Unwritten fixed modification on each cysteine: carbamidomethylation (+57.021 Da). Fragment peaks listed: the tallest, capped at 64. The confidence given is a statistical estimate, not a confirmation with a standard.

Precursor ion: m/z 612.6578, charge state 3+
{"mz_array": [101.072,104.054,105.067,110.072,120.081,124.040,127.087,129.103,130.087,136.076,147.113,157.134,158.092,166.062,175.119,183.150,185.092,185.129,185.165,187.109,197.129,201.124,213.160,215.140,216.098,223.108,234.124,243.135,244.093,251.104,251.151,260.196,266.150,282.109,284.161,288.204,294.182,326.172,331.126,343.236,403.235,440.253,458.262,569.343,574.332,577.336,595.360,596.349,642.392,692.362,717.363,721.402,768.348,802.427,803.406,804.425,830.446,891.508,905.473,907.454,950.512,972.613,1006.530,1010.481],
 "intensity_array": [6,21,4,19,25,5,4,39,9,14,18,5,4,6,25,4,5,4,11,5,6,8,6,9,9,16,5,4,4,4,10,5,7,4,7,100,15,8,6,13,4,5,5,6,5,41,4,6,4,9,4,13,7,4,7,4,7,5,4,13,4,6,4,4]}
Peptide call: TDKLIAMGVSQDPSVFK (confident, 99%)
Bond coverage: 8 of 16
Ion assignments: 577.336 -> y5, 129.103 -> y1-H2O, 120.081 -> imm F, 104.054 -> imm M, 147.113 -> y1, 294.182 -> y2, 907.454 -> y8, 692.362 -> y6, 130.087 -> y1-NH3, 266.150 -> internal-PSV-H2O, 830.446 -> b8, 284.161 -> internal-PSV, 331.126 -> internal-SQD, 197.129 -> y3++, 101.072 -> imm Q, 458.262 -> b4, 440.253 -> b4-H2O, 1006.530 -> y9

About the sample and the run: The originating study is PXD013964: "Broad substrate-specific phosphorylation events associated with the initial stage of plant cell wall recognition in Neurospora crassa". The sample derives from Neurospora crassa. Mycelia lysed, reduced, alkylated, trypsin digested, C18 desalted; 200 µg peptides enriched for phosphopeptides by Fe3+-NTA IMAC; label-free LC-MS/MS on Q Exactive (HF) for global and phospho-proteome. Experimental condition: strain: FGSC 2489; genotype: wild type; medium: Vogel's salts, pre-grown on 2% sucrose; treatment: D-xylose; dose: 2 mM; time: 2 minute. The peptides result from digestion with trypsin.